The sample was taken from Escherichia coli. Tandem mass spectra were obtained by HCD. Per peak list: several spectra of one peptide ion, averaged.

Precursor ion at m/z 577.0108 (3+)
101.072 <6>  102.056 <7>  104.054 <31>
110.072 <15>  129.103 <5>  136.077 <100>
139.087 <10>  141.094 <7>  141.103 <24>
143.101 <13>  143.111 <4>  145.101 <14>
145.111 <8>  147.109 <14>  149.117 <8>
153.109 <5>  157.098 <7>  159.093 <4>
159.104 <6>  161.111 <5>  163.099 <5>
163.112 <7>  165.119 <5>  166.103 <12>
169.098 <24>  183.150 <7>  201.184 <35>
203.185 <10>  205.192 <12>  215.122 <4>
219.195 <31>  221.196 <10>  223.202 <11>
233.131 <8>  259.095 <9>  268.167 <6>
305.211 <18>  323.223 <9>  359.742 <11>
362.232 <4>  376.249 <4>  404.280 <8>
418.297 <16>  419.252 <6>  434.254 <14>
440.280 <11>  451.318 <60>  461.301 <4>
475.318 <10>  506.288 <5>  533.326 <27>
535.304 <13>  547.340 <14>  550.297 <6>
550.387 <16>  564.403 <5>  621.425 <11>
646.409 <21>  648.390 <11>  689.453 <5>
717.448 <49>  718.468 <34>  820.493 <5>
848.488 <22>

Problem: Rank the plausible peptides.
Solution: [iTRAQ8plex]-IDLAMYPAVK[iTRAQ8plex] (confidence 99%)

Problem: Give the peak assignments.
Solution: 451.318 y1, 550.387 y2, 621.425 y3, 359.742 y4^2, 418.297 b1, 533.326 b2, 646.409 b3, 717.448 b4, 848.488 b5, 689.453 a4, 820.493 a5, 141.103 int. PA-CO, 169.098 int. PA, 268.167 int. PAV, 104.054 Imm-M, 136.077 Imm-Y, 305.211 whole tag